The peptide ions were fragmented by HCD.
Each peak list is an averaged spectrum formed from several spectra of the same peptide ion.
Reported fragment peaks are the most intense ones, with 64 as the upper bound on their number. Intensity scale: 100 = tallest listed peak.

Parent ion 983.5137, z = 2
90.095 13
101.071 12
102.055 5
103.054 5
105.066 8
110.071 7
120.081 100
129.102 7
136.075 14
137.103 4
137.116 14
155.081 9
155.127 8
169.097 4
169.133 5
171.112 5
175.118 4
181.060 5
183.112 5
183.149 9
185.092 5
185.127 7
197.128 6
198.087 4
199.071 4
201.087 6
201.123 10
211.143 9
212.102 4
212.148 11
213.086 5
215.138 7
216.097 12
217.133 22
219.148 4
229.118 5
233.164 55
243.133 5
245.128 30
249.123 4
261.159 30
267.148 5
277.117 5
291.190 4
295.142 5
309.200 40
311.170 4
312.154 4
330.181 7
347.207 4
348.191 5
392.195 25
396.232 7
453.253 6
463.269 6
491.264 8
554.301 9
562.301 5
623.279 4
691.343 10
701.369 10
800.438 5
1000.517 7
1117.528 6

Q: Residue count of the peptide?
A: Length: 18 residues.

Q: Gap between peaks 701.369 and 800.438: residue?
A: The residue matching the gap of 99.069 is valine (V), residue mass 99.068.

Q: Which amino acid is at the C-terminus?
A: Lysine, symbol K.

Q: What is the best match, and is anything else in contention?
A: FLSQPFFVAEVFTGSPGK[+8.0142] (99%)

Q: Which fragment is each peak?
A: [(155.127, "y1"), (212.148, "y2"), (309.200, "y3"), (396.232, "y4"), (453.253, "y5"), (554.301, "y6"), (701.369, "y7"), (800.438, "y8"), (1000.517, "y10"), (261.159, "b2"), (348.191, "b3"), (137.116, "y1-H2O"), (291.190, "y3-H2O"), (330.181, "b3-H2O"), (233.164, "a2"), (155.081, "PG internal"), (171.112, "VA internal"), (183.112, "LS-H2O internal"), (185.092, "SP internal"), (198.087, "SQ-H2O internal"), (201.087, "AE internal"), (201.123, "LS internal"), (216.097, "SQ internal"), (217.133, "PF-CO internal"), (229.118, "EV internal"), (245.128, "PF internal"), (249.123, "FT internal"), (267.148, "FF-CO internal"), (295.142, "FF internal"), (392.195, "PFF internal"), (491.264, "PFFV internal"), (562.301, "PFFVA internal"), (691.343, "PFFVAE internal"), (101.071, "Q immonium"), (102.055, "E immonium"), (120.081, "F immonium")]

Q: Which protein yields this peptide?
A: ATP synthase subunit beta (atpD, P0ABB4), residues 400 to 417.

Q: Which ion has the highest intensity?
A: The peak at m/z 120.081 is assigned to F immonium, which represents the immonium ion of phenylalanine.